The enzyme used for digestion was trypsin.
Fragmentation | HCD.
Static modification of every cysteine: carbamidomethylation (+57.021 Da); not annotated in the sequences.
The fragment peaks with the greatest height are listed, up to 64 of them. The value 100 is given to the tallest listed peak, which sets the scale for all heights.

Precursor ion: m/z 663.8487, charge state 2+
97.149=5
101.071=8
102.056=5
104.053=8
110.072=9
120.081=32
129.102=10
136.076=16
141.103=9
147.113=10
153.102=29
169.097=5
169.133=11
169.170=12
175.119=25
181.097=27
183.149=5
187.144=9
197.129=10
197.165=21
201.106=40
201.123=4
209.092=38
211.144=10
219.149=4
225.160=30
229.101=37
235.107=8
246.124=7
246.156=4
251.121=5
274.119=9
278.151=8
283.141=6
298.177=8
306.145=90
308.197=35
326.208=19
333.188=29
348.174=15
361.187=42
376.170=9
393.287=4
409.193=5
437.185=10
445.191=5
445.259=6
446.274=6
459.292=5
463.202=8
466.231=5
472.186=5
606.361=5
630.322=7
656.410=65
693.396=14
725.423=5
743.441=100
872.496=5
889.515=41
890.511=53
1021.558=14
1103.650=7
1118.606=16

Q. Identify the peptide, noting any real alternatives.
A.
1) (pyro)-QPPMFSPLISAR	near certain, 99%

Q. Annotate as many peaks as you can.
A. {"743.441": "y(7)", "306.145": "b(3)", "656.410": "y(6)", "890.511": "y(8)", "201.106": "internal PM-CO", "209.092": "b(2)", "229.101": "internal PM", "120.081": "imm F", "333.188": "y(3)", "181.097": "a(2)", "175.119": "y(1)", "1118.606": "y(10)", "1021.558": "y(9)", "211.144": "internal PL", "437.185": "b(4)", "376.170": "internal PMF", "235.107": "internal FS", "298.177": "internal SPL", "104.053": "imm M", "463.202": "internal PMFS", "278.151": "a(3)", "101.071": "imm Q", "446.274": "y(4)", "409.193": "a(4)", "872.496": "y(8)-H2O", "183.149": "internal PL-CO", "246.156": "y(2)", "201.123": "internal IS"}

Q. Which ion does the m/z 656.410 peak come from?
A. The ion y(6) gives the peak at m/z 656.410; it corresponds to the last 6 residues (PLISAR), charge 1+.

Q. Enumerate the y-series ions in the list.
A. y1, y2, y3, y4, y6, y7, y8, y9 and y10.

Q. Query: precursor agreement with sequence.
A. Computed m/z 663.8474, giving +2.0 ppm error.